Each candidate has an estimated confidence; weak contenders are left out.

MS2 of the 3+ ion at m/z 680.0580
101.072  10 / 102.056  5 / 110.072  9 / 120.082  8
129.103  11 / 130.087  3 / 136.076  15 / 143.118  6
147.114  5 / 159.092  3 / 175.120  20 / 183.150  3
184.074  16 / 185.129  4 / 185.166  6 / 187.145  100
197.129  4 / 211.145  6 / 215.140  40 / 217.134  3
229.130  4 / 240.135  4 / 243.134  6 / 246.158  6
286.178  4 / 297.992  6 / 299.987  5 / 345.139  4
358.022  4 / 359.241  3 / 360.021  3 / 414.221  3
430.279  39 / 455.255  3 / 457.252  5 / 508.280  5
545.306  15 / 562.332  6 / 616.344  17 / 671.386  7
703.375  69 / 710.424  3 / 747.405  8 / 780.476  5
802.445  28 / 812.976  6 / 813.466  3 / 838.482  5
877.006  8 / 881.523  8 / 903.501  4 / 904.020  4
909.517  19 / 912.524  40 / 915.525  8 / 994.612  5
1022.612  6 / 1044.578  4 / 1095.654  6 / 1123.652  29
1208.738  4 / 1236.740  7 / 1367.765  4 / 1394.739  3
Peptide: TLAQTRPLLELVSADALAR - almost certain, 99%
Monoisotopic mass: 2037.1582 Da | Precursor mass error: -3.0 ppm | Bonds covered: 15 of 18 | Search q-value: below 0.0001 | Protein match: mRNA splicing protein (NCU10810, A7UW79) | Location: 190-208 | Organism: Neurospora crassa
Fragment assignments: 101.07 -> imm(Q), 102.06 -> imm(E), 175.12 -> y1, 183.15 -> internal-PL-CO, 185.13 -> internal-LA, 187.15 -> a2, 197.13 -> b2-H2O, 211.15 -> internal-PL, 215.14 -> b2, 229.13 -> y2-NH3, 243.13 -> internal-LE, 246.16 -> y2, 286.18 -> b3, 345.14 -> internal-SADA, 359.24 -> y3, 430.28 -> y4, 457.25 -> internal-AQTR, 545.31 -> y5, 562.33 -> b10++, 616.34 -> y6, 671.39 -> b6, 703.38 -> y7, 802.45 -> y8, 812.98 -> y15++, 877.01 -> y16++, 881.52 -> b8, 904.02 -> y17-NH3++, 912.52 -> y17++, 915.53 -> y9, 994.61 -> b9, 1044.58 -> y10, 1095.65 -> a10, 1123.65 -> b10, 1208.74 -> a11, 1236.74 -> b11

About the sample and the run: The sample analysed here came from Neurospora crassa. Experimental condition: strain: FGSC 2489; genotype: wild type; medium: Vogel's salts, pre-grown on 2% sucrose; treatment: D-xylose; dose: 2 mM; time: 2 minute. For digestion, trypsin was used. Run on Q Exactive.